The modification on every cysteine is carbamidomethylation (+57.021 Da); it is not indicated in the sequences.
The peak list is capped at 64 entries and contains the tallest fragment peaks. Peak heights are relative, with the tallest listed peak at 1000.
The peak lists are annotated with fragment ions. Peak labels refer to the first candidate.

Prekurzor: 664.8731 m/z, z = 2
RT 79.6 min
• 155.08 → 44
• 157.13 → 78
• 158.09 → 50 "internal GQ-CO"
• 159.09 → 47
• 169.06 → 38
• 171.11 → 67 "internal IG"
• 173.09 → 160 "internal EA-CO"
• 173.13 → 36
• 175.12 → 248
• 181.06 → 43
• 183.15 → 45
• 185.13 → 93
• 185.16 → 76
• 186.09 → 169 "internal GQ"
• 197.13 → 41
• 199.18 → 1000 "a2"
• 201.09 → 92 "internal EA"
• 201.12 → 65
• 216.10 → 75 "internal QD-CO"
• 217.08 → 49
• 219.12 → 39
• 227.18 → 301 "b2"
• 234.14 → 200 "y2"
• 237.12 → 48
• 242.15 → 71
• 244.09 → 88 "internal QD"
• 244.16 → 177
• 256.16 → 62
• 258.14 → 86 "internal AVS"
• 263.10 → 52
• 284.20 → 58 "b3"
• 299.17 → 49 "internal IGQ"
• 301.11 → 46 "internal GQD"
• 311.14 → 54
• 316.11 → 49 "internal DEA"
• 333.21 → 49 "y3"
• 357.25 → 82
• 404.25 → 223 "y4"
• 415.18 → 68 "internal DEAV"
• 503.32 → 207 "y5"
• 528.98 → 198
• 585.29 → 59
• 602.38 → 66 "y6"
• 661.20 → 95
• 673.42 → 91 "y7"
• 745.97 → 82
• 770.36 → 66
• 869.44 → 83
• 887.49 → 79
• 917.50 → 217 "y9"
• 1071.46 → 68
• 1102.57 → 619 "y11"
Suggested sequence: IIGQDEAVVAVSK (confidence 99%)
Chemical formula: C58H101N15O20
Mass error: -2.3 ppm
Explained intensity: 64%
Bond coverage: 9 of 12
Precursor neutral mass: 1327.732 Da

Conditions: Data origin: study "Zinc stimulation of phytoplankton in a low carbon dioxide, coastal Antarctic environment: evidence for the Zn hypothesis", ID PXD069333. Proteins were proteolysed with trypsin. What were the spectra measured on? Orbitrap Fusion.